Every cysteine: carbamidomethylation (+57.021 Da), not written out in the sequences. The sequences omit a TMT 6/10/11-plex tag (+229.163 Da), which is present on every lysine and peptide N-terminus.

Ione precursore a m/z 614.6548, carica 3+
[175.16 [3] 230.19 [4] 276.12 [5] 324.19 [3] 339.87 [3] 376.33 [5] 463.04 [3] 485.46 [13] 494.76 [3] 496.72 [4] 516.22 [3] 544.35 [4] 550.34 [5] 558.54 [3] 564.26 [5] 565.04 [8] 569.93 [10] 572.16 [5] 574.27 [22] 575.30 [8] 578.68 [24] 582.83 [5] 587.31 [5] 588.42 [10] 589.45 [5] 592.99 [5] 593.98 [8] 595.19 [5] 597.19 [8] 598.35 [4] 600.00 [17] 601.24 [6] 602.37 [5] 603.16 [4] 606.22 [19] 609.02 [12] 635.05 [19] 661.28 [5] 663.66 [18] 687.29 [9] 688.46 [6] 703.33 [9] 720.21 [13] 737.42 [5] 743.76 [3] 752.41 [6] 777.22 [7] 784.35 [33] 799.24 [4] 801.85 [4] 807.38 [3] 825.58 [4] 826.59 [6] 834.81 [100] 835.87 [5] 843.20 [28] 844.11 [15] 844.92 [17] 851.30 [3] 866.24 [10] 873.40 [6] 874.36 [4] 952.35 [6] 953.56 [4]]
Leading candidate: YREYQWIGLNDR (confidence 99%)
Chemical formula: C81[13C]4H125N22[15N]O23; Precursor mass error: +0.1 ppm; Cleavages seen: 7 of 11; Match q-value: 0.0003; From protein: Brevican core protein (Bcan, Q61361); Neutral mass: 1840.943 Da; Stretches of unproven order: Y1-E3, Y4-Q5, N10-D11
Matched peaks:
[175.16 [3] [y1] 230.19 [4] [?] 276.12 [5] [?] 324.19 [3] [?] 339.87 [3] [?] 376.33 [5] [?] 463.04 [3] [?] 485.46 [13] [b5++] 494.76 [3] [?] 496.72 [4] [?] 516.22 [3] [?] 544.35 [4] [?] 550.34 [5] [?] 558.54 [3] [?] 564.26 [5] [?] 565.04 [8] [?] 569.93 [10] [?] 572.16 [5] [?] 574.27 [22] [y5] 575.30 [8] [y5 isotope] 578.68 [24] [b6++] 582.83 [5] [y9++] 587.31 [5] [?] 588.42 [10] [?] 589.45 [5] [?] 592.99 [5] [?] 593.98 [8] [?] 595.19 [5] [?] 597.19 [8] [?] 598.35 [4] [?] 600.00 [17] [?] 601.24 [6] [?] 602.37 [5] [?] 603.16 [4] [?] 606.22 [19] [?] 609.02 [12] [p-H2O+++] 635.05 [19] [b7++] 661.28 [5] [?] 663.66 [18] [b8++] 687.29 [9] [y6] 688.46 [6] [?] 703.33 [9] [?] 720.21 [13] [b9++] 737.42 [5] [?] 743.76 [3] [?] 752.41 [6] [?] 777.22 [7] [?] 784.35 [33] [?] 799.24 [4] [?] 801.85 [4] [?] 807.38 [3] [?] 825.58 [4] [?] 826.59 [6] [?] 834.81 [100] [b11++] 835.87 [5] [?] 843.20 [28] [?] 844.11 [15] [?] 844.92 [17] [?] 851.30 [3] [?] 866.24 [10] [?] 873.40 [6] [y7] 874.36 [4] [y7 isotope] 952.35 [6] [?] 953.56 [4] [?]]

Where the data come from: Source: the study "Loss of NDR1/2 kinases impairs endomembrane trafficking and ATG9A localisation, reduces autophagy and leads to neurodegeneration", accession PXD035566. The sample material stems from Mus musculus. Experimental condition: strain: C57BL/6J background; material: hippocampus; time: postnatal day 20; extract: total proteome (phospho-enrichment flow-through), high-pH reversed-phase fraction; tmt mix: 5 control and 5 Ndr1/2 double knockout hippocampi; fraction: high-pH fraction 4. Proteins were digested with trypsin. Measured on Orbitrap Eclipse (CID). Fragment m/z values are accurate only to about 0.5.